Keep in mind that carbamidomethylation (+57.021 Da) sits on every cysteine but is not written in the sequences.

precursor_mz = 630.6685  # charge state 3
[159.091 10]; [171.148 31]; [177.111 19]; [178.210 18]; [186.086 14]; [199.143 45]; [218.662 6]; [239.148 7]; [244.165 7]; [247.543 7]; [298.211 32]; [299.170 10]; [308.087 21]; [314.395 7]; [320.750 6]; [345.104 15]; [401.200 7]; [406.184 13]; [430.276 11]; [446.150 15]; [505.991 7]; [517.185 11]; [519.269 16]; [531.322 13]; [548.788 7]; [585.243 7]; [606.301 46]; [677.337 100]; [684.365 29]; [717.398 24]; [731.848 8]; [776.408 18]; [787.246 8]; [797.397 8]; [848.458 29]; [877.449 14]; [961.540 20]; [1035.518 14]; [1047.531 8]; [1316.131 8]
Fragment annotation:
159.091  imm W
171.148  a2
199.143  b2
298.211  b3
406.184  y3
519.269  y4
606.301  y5
677.337  y6
776.408  y7
877.449  y8
1035.518  y10
Top hit: VVVLGGGSWGTTVASICAR
Reliability: high, 99%
Alternatives: none in contention
Molecular formula: C82H136N24O25S | Calculated monoisotopic mass: 1888.9829 Da | Precursor error: +0.4 ppm | Matched intensity: 49% | Backbone bonds with an ion: 9 of 18 | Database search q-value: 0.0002 | Observed mass: 1888.984 Da | Residues the ladder does not order: L4-W9, G10-T11, C17-R19
Likely co-fragmented peptide: RLDDIAYGTGLWTGVVR (3+), giving y4 430.276, y5 531.322, b6 684.365, y6 717.398

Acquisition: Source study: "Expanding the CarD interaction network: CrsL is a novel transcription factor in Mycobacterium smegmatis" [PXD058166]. The sample analysed here came from Mycolicibacterium smegmatis. The sample: material: cells; genotype: wild type (untagged); time: stationary phase (24 h); medium: Middlebrook 7H9 with 0.2% glycerol and 0.05% Tween 80; extract: anti-FLAG immunoprecipitation eluate. The digest was prepared with trypsin. The peptide ions were fragmented by HCD; the mass spectrometer was Orbitrap Fusion Lumos.